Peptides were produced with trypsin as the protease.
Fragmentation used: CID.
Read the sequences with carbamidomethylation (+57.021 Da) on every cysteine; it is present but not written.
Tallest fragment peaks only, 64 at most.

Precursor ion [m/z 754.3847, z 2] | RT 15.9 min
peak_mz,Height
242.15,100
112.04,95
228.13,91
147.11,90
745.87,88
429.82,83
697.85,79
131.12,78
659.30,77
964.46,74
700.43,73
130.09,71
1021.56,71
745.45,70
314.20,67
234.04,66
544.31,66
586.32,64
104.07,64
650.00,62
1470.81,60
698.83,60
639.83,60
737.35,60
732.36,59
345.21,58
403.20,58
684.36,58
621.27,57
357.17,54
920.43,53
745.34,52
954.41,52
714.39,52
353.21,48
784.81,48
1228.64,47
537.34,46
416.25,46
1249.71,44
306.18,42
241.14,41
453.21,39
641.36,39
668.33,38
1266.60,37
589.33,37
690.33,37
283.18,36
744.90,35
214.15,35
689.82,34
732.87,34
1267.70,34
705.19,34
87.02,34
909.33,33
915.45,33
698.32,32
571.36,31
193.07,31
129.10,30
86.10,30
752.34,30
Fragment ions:
- b2+, 242.15
- y1+, 147.11
- precursor-NH3++, 745.87
- y13++, 697.85
- b9+, 964.46
- y1-NH3+, 130.09
- VTI internal, 314.20
- y5+, 544.31
- y3+, 345.21
- b5-H2O+, 537.34
- y4+, 416.25
- y12+, 1266.60
- a2+, 214.15
- y1-H2O+, 129.10
- imm L/I, 86.10
Plausible peptides:
1. IQVTIQAGDQAPTK, carrying a potassium ion in place of a proton (+37.956 Da) at an undetermined site (40%)
Neutral mass: 1506.755 Da